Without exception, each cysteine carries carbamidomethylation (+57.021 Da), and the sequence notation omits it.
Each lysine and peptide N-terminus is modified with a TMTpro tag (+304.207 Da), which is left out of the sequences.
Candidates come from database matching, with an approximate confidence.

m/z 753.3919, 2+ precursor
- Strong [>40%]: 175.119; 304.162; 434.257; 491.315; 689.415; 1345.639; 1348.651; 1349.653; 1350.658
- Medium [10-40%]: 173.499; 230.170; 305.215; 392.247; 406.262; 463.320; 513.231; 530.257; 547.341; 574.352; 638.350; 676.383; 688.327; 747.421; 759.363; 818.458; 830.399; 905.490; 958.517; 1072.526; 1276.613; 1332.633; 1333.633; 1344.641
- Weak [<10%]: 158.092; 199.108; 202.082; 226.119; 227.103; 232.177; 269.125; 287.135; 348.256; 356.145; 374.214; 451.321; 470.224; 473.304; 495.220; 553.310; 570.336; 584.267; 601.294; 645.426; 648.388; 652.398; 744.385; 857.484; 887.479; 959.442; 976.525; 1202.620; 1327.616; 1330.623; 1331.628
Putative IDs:
1. ELEAASAPEER, probability 0.99
Modifications: only the fixed ones; Elemental formula: C57[13C]7H105N15[15N]2O24; Calculated monoisotopic mass: 1504.7694 Da; Error: -0.1 ppm; Share of listed intensity explained: 42%; Bonds covered: 9 of 10; Residues the ladder does not order: P8-E9
Fragment matches: 175.119 is y1 | 304.162 is y2 | 434.257 is b1 | 513.231 is y4-NH3 | 830.399 is y8 | 1072.526 is y10 | 676.383 is b3 | 530.257 is y4 | 905.490 is b6 | 305.215 is cleaved tag | 747.421 is b4 | 818.458 is b5 | 547.341 is b2 | 406.262 is a1 | 958.517 is b7-H2O | 759.363 is y7 | 688.327 is y6 | 356.145 is int(PEE) | 959.442 is y9 | 887.479 is b6-H2O | 601.294 is y5 | 287.135 is y2-NH3 | 976.525 is b7 | 744.385 is parent-H2O++ | 648.388 is a3 | 1202.620 is b9 | 584.267 is y5-NH3 | 158.092 is y1-NH3

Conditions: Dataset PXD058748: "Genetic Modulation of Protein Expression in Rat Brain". Organism: Rattus norvegicus. Digestion enzyme: trypsin. Setup: Orbitrap Fusion, HCD.